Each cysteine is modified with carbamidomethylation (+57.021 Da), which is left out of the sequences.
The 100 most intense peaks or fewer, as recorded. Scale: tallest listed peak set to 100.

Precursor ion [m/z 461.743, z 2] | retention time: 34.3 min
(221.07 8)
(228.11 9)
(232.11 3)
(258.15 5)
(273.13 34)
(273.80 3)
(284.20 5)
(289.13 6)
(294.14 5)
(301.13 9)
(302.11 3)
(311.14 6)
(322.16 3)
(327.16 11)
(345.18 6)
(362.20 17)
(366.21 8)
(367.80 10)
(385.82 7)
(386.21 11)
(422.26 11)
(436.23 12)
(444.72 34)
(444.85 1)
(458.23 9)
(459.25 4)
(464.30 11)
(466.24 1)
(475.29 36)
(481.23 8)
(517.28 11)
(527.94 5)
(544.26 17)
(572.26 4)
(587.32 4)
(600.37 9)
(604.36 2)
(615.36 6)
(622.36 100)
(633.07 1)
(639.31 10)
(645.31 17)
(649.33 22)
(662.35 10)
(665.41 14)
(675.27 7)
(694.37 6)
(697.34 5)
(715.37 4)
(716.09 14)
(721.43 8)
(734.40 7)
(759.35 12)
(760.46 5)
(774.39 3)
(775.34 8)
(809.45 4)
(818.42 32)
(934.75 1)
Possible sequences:
#1 NWFLSQK [75%]
Marked peaks: y2-NH3 (258.15); a2 (273.13); b2 (301.13); y3-NH3 (345.18); y3 (362.20); y4 (475.29); b4-NH3 (544.26); y5 (622.36); b6-NH3 (759.35)

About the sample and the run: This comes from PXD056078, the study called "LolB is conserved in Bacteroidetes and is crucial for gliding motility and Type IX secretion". The specimen is from Flavobacterium johnsoniae. Digestion was done with trypsin. The mass spectrometer used for acquisition was timsTOF Pro.